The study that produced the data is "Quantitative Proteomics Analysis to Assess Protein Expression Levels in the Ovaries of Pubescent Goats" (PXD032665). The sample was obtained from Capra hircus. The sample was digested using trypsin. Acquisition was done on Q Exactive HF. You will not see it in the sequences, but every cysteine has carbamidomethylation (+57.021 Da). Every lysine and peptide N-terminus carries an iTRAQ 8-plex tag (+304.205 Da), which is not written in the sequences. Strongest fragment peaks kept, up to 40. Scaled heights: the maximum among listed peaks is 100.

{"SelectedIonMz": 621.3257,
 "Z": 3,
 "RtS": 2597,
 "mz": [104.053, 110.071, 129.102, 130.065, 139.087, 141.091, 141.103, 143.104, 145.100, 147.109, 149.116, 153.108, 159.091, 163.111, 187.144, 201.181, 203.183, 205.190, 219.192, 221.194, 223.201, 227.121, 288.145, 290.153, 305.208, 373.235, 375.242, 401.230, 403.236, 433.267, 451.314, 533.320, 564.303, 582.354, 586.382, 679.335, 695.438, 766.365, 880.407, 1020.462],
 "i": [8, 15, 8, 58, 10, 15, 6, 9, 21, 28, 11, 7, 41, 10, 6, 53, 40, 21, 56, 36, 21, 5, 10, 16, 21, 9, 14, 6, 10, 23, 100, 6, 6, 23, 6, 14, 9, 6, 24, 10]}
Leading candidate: QMDSNWTLMK
Confidence: 0.99
Modified residues: only the fixed ones; Elemental formula: C67[13C]14H132N20[15N]2O23S2; Calculated monoisotopic mass: 1860.9687 Da; Cleavages seen: 8 of 9; Residues whose order the peaks leave open: W6-T7
Peak annotations: Imm-M (104.053), Imm-W (159.091), tag ion (305.208), b1 (433.267), y1 (451.314), b2 (564.303), y2 (582.354), b3 (679.335), y3 (695.438), b4 (766.365), b5 (880.407)